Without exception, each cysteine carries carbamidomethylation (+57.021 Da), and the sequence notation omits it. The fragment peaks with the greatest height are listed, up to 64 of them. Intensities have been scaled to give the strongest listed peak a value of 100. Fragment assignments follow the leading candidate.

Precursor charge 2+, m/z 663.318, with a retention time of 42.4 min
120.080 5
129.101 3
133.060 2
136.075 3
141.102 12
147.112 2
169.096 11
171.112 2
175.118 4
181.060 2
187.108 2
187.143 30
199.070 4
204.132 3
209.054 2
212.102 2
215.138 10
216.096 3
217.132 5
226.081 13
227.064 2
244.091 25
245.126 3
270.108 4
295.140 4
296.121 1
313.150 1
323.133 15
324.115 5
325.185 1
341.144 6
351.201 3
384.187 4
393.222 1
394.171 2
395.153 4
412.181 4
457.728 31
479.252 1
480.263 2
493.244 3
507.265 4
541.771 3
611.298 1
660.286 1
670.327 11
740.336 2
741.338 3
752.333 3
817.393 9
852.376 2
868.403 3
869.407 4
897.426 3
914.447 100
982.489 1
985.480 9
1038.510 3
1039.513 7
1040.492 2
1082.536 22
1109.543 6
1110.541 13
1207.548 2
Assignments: y1 175.118, y3 393.222, y4 507.265, y5 670.327, y6 817.393, y7 914.447, y7²⁺ 457.728, y8 985.480, y8²⁺ 493.244, y9 1082.536, y9²⁺ 541.771, b2 244.091, b3 341.144, b4 412.181, y7-NH3 897.426, b2-H2O 226.081, b2-NH3 227.064, b3-H2O 323.133, b3-NH3 324.115, b4-H2O 394.171, b4-NH3 395.153, a2 216.096, a3 313.150, a4 384.187, int(PA-CO) 141.102, int(PA) 169.096, int(NP) 212.102, int(PF-CO) 217.132, int(PF) 245.126, int(PFYNFA) 740.336, imm(F) 120.080, imm(Y) 136.075
Assignment: ENPAPFYNFAR (confident)
Modifications: none | Formula: C62H84N16O17 | Explained intensity: 72% | Cleavages seen: 8 of 10 | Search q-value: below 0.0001 | Protein match: NAD-dependent protein deacetylase sir-2.1 (sir-2.1, Q21921) | Residues: 196-206 | Species: Caenorhabditis elegans

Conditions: In terms of species, the sample is from Caenorhabditis elegans. The sample: material: embryos; treatment: heat stress (26 °C); extract: GFP-Trap immunoprecipitation. Digest: trypsin. These are HCD spectra acquired on Orbitrap Exploris 480.